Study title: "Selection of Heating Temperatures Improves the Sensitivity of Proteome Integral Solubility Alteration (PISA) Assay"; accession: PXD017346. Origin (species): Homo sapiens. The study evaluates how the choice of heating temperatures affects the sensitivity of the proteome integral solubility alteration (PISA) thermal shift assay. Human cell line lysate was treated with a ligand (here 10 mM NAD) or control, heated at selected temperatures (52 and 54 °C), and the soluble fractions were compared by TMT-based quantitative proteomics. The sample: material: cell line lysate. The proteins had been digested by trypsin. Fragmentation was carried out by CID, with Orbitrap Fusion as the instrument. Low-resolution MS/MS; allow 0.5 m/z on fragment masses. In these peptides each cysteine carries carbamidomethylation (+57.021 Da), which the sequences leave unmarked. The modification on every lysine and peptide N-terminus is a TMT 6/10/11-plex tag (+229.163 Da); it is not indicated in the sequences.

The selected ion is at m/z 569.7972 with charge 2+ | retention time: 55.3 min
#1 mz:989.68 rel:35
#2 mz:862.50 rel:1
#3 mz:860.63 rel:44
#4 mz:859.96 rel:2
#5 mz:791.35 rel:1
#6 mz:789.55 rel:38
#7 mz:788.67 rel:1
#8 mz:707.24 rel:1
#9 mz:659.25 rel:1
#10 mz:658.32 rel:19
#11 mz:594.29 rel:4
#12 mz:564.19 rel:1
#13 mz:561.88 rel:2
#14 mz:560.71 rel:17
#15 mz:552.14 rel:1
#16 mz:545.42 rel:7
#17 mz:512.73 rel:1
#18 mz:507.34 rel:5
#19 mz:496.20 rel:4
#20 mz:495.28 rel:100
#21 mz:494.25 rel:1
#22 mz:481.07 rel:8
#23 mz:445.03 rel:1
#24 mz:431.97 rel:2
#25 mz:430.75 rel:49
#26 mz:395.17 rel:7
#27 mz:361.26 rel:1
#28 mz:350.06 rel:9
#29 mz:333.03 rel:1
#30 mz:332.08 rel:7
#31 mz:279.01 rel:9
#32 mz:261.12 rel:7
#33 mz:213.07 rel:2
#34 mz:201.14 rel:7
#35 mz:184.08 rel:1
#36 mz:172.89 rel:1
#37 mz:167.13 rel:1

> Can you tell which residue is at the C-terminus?
Methionine, M.

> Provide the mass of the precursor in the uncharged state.
1137.580 Da, found by subtracting 1.00728 from the m/z and multiplying the difference by 2.

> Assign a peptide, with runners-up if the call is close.
MALLMAEM 0.99

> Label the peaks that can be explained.
279.01 = y2; 350.06 = y3; 481.07 = y4; 594.29 = y5; 545.42 = b3; 658.32 = b4; 789.55 = b5; 860.63 = b6; 989.68 = b7; 261.12 = y2-H2O; 332.08 = y3-H2O; 560.71 = parent-H2O(2+); 659.25 = b4 M+1